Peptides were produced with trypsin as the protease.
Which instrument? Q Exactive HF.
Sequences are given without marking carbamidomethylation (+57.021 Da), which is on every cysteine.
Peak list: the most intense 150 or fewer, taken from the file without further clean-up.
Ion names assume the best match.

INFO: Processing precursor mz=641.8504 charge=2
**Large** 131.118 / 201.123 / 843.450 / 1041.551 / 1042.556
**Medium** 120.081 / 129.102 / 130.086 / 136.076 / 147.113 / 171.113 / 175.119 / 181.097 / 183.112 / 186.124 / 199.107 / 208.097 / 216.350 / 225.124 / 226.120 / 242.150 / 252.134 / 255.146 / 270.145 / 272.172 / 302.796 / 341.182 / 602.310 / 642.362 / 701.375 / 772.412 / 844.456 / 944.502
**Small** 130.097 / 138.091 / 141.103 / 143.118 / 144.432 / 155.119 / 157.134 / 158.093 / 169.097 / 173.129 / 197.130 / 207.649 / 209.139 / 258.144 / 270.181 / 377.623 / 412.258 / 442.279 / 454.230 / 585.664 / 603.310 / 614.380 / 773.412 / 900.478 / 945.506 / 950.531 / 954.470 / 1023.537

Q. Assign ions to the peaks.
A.
175.119	y(1) +R
272.172	y(2) +P
442.279	y(4) +GL
602.310	y(5) +C
701.375	y(6) +V
772.412	y(7) +A
843.450	y(8) +A
944.502	y(9) +T
1041.551	y(10) +P
242.150	b(2) +LQ
158.093	y(1)-NH3
255.146	y(2)-NH3
1023.537	y(10)-H2O
225.124	b(2)-NH3
143.118	internal AV-CO
171.113	internal AV
181.097	internal PT-H2O
199.107	internal PT
226.120	internal QP
252.134	internal PTA-H2O
270.145	internal PTA
341.182	internal PTAA
603.310	y(5) 13C
773.412	y(7) 13C
844.456	y(8) 13C
945.506	y(9) 13C
1042.556	y(10) 13C

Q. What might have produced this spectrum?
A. LQPTAAVCGLPR, probability 99%

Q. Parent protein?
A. Isochorismate synthase MenF (menF, B4EZ43, Proteus mirabilis), residues 349 to 360.

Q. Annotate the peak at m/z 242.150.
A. m/z 242.150 is identified as b(2), representing the first 2 residues (LQ), charge 1+.